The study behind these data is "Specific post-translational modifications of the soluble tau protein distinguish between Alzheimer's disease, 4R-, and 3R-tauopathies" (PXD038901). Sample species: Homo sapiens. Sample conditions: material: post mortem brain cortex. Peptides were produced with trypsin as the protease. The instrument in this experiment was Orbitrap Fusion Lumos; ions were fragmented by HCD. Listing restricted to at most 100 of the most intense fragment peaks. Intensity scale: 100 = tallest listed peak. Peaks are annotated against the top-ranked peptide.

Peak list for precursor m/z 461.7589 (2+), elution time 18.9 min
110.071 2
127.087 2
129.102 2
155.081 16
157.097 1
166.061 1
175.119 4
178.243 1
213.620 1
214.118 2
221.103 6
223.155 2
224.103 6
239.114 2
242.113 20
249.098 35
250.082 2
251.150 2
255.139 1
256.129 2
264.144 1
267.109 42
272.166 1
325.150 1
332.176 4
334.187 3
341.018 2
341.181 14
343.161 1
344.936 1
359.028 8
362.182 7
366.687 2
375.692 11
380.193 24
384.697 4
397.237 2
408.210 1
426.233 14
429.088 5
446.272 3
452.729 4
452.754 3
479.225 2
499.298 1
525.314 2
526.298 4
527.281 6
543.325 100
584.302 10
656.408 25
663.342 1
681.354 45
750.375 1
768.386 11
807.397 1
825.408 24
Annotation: 175.119 is y1 +R, 446.272 is y4 +GTL, 543.325 is y5 +P, 272.166 is y5(2+), 656.408 is y6 +I, 397.237 is y7(2+) +H, 267.109 is b2 +EH, 380.193 is b3 +I, 525.314 is y5-H2O, 526.298 is y5-NH3, 249.098 is b2-H2O, 362.182 is b3-H2O, 239.114 is a2, 452.754 is precursor-H2O(2+), 127.087 is internal PG-CO, 155.081 is internal PG, 223.155 is internal HI-CO, 251.150 is internal HI, 256.129 is internal PGT, 110.071 is H immonium
Best match: EHIPGTLR
ID confidence: confident, 99%
Modified residues: none
Formula: C40H67N13O12
Theoretical neutral mass: 921.5032 Da
Mass error: +0.0 ppm
Cleavages seen: 5 of 7
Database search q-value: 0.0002
Source protein: Pyruvate dehydrogenase protein X component, mitochondrial (PDHX, O00330)
Residues: 174-181
Precursor neutral mass: 921.503 Da
Order not shown by the fragments: G5-L7